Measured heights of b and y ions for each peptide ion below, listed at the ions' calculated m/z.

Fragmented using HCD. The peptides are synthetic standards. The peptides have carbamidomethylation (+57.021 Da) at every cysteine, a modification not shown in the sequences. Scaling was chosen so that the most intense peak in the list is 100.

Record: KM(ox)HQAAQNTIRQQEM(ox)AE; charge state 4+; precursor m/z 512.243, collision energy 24
148.0604(43) (y1)
219.0975(32) (y2)
306.6497(4) (b5^2)
342.1683(4) (b6^2)
342.8310(4) (b9^3)
366.1329(4) (y3)
406.1976(6) (b7^2)
413.1966(1) (b3)
432.5594(4) (b11^3)
463.2191(6) (b8^2)
475.2456(2) (b12^3)
513.7429(14) (b9^2)
517.9318(15) (b13^3)
560.9460(67) (b14^3)
570.2849(4) (b10^2)
609.9578(100) (b15^3)
612.2922(2) (b5)
633.6368(18) (b16^3)
648.3355(2) (b11^2)
683.3293(1) (b6)
712.3648(2) (b12^2)
776.3940(5) (b13^2)
840.9153(11) (b14^2)
914.4330(4) (b15^2)

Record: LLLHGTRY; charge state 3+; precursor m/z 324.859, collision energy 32
227.1754(2) (b2)
317.1588(100) (y5^2)
338.1823(1) (y2)
373.7008(10) (y6^2)
430.2429(3) (y7^2)
439.2299(4) (y3)
496.2514(59) (y4)
633.3104(31) (y5)
746.3944(3) (y6)

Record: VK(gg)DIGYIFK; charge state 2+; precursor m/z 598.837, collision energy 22
147.1128(15) (y1)
294.1812(33) (y2)
342.2136(34) (b2)
407.2653(11) (y3)
452.2504(4) (b7^2)
457.2405(15) (b3)
525.7845(4) (b8^2)
549.3031(42) (y8^2)
570.3246(46) (b4)
627.3461(25) (b5)
740.4341(17) (y6)
790.4094(11) (b6)
855.4611(100) (y7)
903.4935(27) (b7)
1050.5619(18) (b8)
1097.5990(8) (y8)

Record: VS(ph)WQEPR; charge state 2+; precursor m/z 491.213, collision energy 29
175.1190(13) (y1)
265.1401(6) (y4^2)
267.0740(10) (b2)
272.1717(100) (y2)
358.1797(4) (y5^2)
401.2143(48) (y3)
529.2729(81) (y4)
715.3522(39) (y5)
882.3506(14) (y6)

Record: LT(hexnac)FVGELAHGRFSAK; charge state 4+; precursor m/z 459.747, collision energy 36
147.1128(27) (y1)
218.1499(9) (y2)
305.1819(3) (y3)
401.7196(28) (y7^2)
437.2381(23) (y8^2)
452.2504(10) (y4)
493.7802(25) (y9^2)
558.3015(10) (y10^2)
586.8122(100) (y11^2)
608.3515(4) (y5)
636.3464(60) (y12^2)
665.3729(65) (y6)
709.8806(42) (y13^2)
721.3767(3) (b5)
802.4318(82) (y7)
873.4689(71) (y8)
986.5530(32) (y9)
1115.5956(9) (y10)
1172.6171(52) (y11)
1271.6855(8) (y12)

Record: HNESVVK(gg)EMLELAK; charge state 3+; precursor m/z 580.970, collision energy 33
147.1128(40) (y1)
218.1499(29) (y2)
252.1091(24) (b2)
331.2340(28) (y3)
381.1517(20) (b3)
417.2255(6) (y7^2)
460.2766(29) (y4)
468.1837(33) (b4)
538.2944(24) (y8^2)
567.2521(87) (b5)
573.3607(31) (y5)
587.8287(14) (y9^2)
666.3206(88) (b6)
704.4011(68) (y6)
833.4437(100) (y7)
908.4584(8) (b7)
1075.5817(39) (y8)
1174.6500(17) (y9)

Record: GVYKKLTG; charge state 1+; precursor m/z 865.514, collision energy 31
290.1711(5) (y3)
320.1605(22) (b3)
418.2660(43) (y4)
448.2554(12) (b4)
546.3610(31) (y5)
576.3504(62) (b5)
689.4344(100) (b6)
709.4243(15) (y6)
790.4822(45) (b7)

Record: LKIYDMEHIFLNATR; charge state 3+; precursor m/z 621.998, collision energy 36
175.1190(20) (y1)
242.1863(21) (b2)
276.1666(3) (y2)
347.2037(7) (y3)
355.2704(12) (b3)
461.2467(20) (y4)
486.2747(15) (y8^2)
515.7549(6) (b8^2)
574.3307(28) (y5)
616.3162(8) (y10^2)
673.8297(11) (y11^2)
721.3992(100) (y6)
755.3614(25) (y12^2)
764.4011(2) (b6)
811.9034(14) (y13^2)
834.4832(64) (y7)
971.5421(37) (y8)
1030.5027(6) (b8)
1100.5847(13) (y9)
1231.6252(7) (y10)
1346.6521(10) (y11)
1509.7155(3) (y12)

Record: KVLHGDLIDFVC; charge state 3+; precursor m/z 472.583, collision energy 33
179.0485(100) (y1)
278.1169(4) (y2)
325.6847(2) (b6^2)
382.2267(4) (b7^2)
438.7687(2) (b8^2)
478.3136(3) (b4)
496.2822(17) (b9^2)
569.8164(2) (b10^2)
650.3621(2) (b6)
763.4461(3) (b7)
876.5302(1) (b8)
991.5571(9) (b9)
1138.6255(3) (b10)

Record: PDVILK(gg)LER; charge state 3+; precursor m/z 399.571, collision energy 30
175.1190(23) (y1)
209.1264(3) (y3^2)
213.0870(36) (b2)
304.1616(34) (y2)
312.1554(69) (b3)
330.1954(3) (y4^2)
386.7374(5) (y5^2)
417.2456(100) (y3)
425.2395(39) (b4)
443.2794(1) (y6^2)
538.3235(15) (b5)
659.3835(20) (y4)
772.4676(11) (y5)
885.5516(4) (y6)

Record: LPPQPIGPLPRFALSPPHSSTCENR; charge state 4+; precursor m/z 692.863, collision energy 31
175.1190(20) (y1)
211.1441(40) (b2)
592.7593(60) (y10^2)
778.3988(100) (y21^3)
853.3469(20) (y7)
1062.0261(20) (y19^2)
1167.0946(80) (y21^2)